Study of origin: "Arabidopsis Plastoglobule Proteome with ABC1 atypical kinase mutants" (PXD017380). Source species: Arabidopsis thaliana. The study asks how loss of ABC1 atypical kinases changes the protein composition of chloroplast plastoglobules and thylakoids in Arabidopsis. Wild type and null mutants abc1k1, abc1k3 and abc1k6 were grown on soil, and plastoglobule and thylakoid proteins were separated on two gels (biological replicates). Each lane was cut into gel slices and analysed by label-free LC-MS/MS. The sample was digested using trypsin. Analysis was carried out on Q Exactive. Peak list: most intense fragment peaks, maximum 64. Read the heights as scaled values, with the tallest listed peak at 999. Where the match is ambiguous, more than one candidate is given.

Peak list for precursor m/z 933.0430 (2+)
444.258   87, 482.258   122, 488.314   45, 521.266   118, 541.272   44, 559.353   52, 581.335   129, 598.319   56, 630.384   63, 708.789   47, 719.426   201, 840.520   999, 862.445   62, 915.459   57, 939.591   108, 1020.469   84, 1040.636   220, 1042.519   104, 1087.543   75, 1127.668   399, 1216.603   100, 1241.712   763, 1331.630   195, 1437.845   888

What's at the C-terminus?
Lysine (K).

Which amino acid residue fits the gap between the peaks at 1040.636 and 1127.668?
The match is serine (S): gap 87.032, residue mass 87.032.

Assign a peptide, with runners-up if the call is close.
IISNPVNSTVPIAAEVLK
Probability correct: 0.99

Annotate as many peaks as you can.
488.314  y4
559.353  y5 +A
630.384  y6 +A
840.520  y8 +PI
939.591  y9 +V
1040.636  y10 +T
1127.668  y11 +S
1241.712  y12 +N
1437.845  y14 +PV
719.426  y14++
581.335  internal PIAAEV
598.319  internal PVNSTV

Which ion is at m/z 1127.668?
Assignment for m/z 1127.668: y11, i.e. the last 11 residues (STVPIAAEVLK), charge 1+.

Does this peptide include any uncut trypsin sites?
None were missed.